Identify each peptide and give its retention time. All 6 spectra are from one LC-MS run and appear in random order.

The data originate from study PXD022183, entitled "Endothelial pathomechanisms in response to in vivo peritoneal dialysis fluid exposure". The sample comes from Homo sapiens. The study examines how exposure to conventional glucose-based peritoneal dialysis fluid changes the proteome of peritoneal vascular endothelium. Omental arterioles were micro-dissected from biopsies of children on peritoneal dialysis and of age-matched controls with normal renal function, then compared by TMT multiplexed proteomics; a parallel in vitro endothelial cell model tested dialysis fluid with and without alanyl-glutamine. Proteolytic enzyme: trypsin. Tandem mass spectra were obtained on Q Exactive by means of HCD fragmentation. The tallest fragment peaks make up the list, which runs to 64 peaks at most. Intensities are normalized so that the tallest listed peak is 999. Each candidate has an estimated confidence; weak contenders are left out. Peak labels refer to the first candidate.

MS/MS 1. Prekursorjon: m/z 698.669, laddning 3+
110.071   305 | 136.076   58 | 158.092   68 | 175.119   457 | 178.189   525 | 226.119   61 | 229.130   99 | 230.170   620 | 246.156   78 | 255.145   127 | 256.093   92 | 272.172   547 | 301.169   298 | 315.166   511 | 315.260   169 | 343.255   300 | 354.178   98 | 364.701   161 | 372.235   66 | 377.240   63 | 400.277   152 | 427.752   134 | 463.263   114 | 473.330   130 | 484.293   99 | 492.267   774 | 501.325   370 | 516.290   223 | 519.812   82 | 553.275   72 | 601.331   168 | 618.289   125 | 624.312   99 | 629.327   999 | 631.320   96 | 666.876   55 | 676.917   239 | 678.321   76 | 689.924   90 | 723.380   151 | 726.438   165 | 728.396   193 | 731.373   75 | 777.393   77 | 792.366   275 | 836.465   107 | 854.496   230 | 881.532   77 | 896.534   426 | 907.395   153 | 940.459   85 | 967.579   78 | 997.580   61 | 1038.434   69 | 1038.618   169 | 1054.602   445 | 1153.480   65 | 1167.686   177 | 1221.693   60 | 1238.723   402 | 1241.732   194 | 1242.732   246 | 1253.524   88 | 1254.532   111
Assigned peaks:
mz,ion
175.12,y1 +R
272.17,y2 +P
678.32,y5 +NYE
792.37,y6 +N
907.40,y7 +N[+0.9840]
1038.43,y8 +M
1253.52,y10 +TN
377.24,b1 +[+229.1629]-F
492.27,b2 +D
629.33,b3 +H
315.17,b3++
728.40,b4 +V
364.70,b4++
158.09,y1-NH3
255.15,y2-NH3
601.33,a3
110.07,immonium H
136.08,immonium Y
230.17,tag ion
1254.53,y10 13C
Best hit: [+229.1629]-FDHVITNMN[+0.9840]NNYEPR
Assignment confidence: strong, 95%
RT (min): 68.9

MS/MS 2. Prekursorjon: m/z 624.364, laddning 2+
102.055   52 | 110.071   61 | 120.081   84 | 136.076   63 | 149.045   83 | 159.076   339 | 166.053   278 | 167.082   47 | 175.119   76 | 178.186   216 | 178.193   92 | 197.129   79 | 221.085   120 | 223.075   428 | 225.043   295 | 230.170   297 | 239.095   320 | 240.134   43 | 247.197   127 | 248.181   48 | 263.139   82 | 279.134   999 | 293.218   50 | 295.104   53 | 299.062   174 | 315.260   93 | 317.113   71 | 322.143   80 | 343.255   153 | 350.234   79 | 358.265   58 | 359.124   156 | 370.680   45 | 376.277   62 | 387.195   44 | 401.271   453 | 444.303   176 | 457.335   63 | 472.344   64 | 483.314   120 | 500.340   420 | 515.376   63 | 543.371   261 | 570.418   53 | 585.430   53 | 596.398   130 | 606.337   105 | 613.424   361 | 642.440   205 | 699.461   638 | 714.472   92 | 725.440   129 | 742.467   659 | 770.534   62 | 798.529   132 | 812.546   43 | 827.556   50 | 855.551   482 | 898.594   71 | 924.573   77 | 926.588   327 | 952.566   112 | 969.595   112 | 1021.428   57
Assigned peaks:
mz,ion
166.05,y1 +M[+15.9949]
223.08,y2 +G
322.14,y3 +V
343.26,b1 +[+229.1629]-I
444.30,b2 +T
543.37,b3 +V
642.44,b4 +V
699.46,b5 +G
798.53,b6 +V
855.55,b7 +G
926.59,b8 +A
102.06,y1-CH4SO
159.08,y2-CH4SO
315.26,a1
515.38,a3
770.53,a6
827.56,a7
898.59,a8
230.17,tag ion
Best hit: [+229.1629]-ITVVGVGAVGM[+15.9949]
Assignment confidence: very strong, 99%
RT (min): 84.5

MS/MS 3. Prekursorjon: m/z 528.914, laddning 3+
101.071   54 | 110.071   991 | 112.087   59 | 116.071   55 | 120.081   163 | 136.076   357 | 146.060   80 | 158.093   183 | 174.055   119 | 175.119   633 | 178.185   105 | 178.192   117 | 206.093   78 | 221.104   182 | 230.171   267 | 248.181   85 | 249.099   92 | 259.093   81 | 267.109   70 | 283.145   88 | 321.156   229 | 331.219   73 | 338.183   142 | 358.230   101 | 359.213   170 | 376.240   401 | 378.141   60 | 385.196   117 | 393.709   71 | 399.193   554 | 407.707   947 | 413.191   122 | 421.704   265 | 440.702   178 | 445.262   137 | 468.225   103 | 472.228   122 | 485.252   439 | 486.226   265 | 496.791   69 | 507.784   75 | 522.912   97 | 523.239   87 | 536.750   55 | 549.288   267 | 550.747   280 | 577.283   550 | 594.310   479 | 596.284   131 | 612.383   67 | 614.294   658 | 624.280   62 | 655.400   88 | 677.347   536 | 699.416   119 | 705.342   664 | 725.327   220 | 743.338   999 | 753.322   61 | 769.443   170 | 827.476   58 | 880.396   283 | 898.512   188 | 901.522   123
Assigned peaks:
mz,ion
175.12,y1 +R
338.18,y2 +Y
485.25,y3 +F
614.29,y4 +E
743.34,y5 +E
880.40,y6 +H
440.70,y6++
359.21,b1 +[+229.1629]-E
577.28,b2 +W[+31.9898]
705.34,b3 +Q
421.70,b4++ +H
486.23,b5++ +E
550.75,b6++ +E
624.28,b7++ +F
158.09,y1-NH3
321.16,y2-NH3
468.23,y3-NH3
596.28,y4-H2O
725.33,y5-H2O
413.19,b4-NH3++
331.22,a1
549.29,a2
677.35,a3
522.91,p-H2O+++
523.24,p-NH3+++
249.10,internal HE-H2O
259.09,internal EE
267.11,internal HE
101.07,immonium Q
110.07,immonium H
112.09,immonium R-NH3
120.08,immonium F
136.08,immonium Y
230.17,tag ion
Best hit: [+229.1629]-EW[+31.9898]QHEEFYR
Assignment confidence: strong, 90%
RT (min): 53.0

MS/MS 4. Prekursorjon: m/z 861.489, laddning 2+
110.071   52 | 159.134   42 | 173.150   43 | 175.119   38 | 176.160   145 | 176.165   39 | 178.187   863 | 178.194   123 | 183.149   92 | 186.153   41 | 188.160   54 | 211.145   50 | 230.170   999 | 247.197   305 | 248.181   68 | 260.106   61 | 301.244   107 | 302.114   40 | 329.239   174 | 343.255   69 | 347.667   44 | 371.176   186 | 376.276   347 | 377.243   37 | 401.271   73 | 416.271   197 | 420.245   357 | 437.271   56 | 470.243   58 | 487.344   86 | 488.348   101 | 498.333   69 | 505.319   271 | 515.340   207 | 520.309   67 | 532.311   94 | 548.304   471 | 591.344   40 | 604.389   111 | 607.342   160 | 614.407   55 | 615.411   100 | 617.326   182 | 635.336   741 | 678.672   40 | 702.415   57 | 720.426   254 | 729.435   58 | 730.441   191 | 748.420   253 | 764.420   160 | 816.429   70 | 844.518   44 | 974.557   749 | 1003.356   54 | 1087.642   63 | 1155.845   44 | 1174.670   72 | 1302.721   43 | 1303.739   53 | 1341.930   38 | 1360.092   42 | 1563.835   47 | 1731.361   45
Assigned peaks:
mz,ion
376.28,y1 +K[+229.1629]
505.32,y2 +E
604.39,y3 +V
764.42,y4 +C[+57.0215]
974.56,y6 +PL
1087.64,y7 +I
1174.67,y8 +S
1302.72,y9 +Q
420.25,b1 +[+229.1629]-W[+3.9949]
548.30,b2 +Q
635.34,b3 +S
748.42,b4 +I
617.33,b3-H2O
520.31,a2
607.34,a3
720.43,a4
183.15,internal IP-CO
211.15,internal IP
260.11,internal C[+57.0215]V
371.18,internal PLC[+57.0215]
470.24,internal PLC[+57.0215]V
230.17,tag ion
Best hit: [+229.1629]-W[+3.9949]QSIPLC[+57.0215]VEK[+229.1629]
Assignment confidence: strong, 90%
RT (min): 89.4

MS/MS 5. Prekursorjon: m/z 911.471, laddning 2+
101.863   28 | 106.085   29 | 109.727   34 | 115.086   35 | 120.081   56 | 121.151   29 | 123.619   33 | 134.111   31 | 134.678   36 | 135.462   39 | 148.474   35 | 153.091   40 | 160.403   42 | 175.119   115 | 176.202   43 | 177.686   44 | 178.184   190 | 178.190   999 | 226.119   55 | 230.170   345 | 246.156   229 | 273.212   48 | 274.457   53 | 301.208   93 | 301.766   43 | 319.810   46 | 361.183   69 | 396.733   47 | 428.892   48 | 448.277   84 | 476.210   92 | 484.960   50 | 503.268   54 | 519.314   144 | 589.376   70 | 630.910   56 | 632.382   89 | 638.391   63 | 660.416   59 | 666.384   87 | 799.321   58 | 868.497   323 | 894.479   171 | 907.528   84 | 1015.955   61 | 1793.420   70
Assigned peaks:
mz,ion
175.12,y1 +R
246.16,y2 +A
361.18,y3 +D
476.21,y4 +D
301.21,b1 +[+229.1629]-A
448.28,b2 +F
519.31,b3 +A
666.38,b4 +F
907.53,b6 +IQ
799.32,y7-NH3
273.21,a1
638.39,a4
120.08,immonium F
230.17,tag ion
Best hit: [+229.1629]-AFAFIQVPQDDDAR
Assignment confidence: very strong, 99%
RT (min): 93.7

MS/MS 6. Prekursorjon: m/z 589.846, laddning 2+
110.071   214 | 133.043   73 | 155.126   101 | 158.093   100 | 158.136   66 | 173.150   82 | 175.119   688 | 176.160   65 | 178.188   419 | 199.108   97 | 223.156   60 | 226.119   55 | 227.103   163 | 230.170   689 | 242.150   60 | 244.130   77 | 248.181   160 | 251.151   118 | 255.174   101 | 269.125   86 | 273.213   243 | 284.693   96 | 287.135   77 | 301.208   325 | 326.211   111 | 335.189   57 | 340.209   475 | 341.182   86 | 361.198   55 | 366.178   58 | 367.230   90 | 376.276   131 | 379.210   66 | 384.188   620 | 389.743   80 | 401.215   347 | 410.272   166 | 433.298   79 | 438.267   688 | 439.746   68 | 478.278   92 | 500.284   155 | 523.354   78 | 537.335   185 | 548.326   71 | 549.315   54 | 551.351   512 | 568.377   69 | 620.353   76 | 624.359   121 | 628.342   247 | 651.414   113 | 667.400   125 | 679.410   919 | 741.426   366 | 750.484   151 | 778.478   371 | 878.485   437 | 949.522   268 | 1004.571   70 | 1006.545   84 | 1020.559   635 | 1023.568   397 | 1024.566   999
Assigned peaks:
mz,ion
175.12,y1 +R
401.22,y3 +PE
500.28,y4 +V
628.34,y5 +Q
741.43,y6 +L
878.49,y7 +H
439.75,y7++
301.21,b1 +[+229.1629]-A
438.27,b2 +H
551.35,b3 +L
679.41,b4 +Q
340.21,b4++
778.48,b5 +V
389.74,b5++
1004.57,b7 +PE
158.09,y1-NH3
287.14,y2-NH3
384.19,y3-NH3
273.21,a1
410.27,a2
523.35,a3
651.41,a4
750.48,a5
199.11,internal PE-CO
223.16,internal HL-CO
227.10,internal PE
242.15,internal LQ
251.15,internal HL
379.21,internal HLQ
478.28,internal HLQV
110.07,immonium H
230.17,tag ion
Best hit: [+229.1629]-AHLQVPER
Assignment confidence: very strong, 99%
RT (min): 42.2